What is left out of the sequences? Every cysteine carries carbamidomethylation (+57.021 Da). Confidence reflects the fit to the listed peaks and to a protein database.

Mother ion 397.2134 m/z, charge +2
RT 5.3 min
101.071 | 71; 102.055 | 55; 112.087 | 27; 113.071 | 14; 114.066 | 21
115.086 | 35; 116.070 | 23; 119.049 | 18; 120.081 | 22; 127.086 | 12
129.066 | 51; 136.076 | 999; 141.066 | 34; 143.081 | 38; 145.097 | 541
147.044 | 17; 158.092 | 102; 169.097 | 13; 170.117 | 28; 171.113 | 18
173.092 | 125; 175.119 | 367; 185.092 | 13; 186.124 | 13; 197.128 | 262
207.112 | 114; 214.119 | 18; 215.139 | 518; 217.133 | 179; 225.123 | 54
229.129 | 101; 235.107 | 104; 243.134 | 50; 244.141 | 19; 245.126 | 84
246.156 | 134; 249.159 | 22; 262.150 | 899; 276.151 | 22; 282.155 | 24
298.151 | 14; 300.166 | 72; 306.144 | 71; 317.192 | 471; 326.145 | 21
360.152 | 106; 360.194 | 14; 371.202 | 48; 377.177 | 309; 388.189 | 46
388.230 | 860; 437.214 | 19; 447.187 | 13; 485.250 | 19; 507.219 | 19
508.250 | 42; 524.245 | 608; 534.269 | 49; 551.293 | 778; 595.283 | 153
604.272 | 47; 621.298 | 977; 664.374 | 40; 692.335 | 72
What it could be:
#1 ELYAAAR, probability 0.99
Chemical formula: C35H56N10O11; Error: -1.0 ppm; Explained intensity: 51%; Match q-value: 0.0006; Precursor neutral mass: 792.412 Da; Order not fixed by the main ion series: none
Interpreted peaks: 102.055 = a1, 112.087 = immonium R-NH3, 115.086 = int AA-CO, 136.076 = immonium Y, 143.081 = int AA, 158.092 = y1-NH3, 175.119 = y1, 207.112 = int YA-CO, 214.119 = int AAA, 215.139 = a2, 225.123 = b2-H2O, 229.129 = y2-NH3, 235.107 = int YA, 243.134 = b2, 246.156 = y2, 276.151 = y5²⁺, 300.166 = y3-NH3, 306.144 = int YAA, 317.192 = y3, 371.202 = y4-NH3, 388.189 = b3-H2O, 388.230 = y4, 534.269 = y5-NH3, 551.293 = y5, 664.374 = y6

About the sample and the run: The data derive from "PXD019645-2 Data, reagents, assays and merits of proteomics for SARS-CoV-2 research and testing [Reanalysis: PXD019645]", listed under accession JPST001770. Enzyme used for proteolysis: trypsin. The instrument used was Orbitrap Fusion Lumos.